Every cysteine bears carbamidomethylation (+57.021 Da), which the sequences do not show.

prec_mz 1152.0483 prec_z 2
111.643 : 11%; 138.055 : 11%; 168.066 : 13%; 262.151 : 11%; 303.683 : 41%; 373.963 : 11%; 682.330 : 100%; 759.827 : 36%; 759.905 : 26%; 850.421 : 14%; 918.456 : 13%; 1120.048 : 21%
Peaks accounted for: 262.151 -> y2 +SR, 682.330 -> y6, 918.456 -> y8 +HV, 850.421 -> b8, 1120.048 -> prec-64^2+
Assignment: GYLGPPHQGPPM(ox)HHVPGHESR
Confidence: 0.60

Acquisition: Experimental condition: material: SDS-PAGE gel band of immunoprecipitate; treatment: immunoprecipitation with monoclonal antibody; extract: antibody pull-down, in-gel digest. Protease for the digest: trypsin. Fragmentation used: HCD.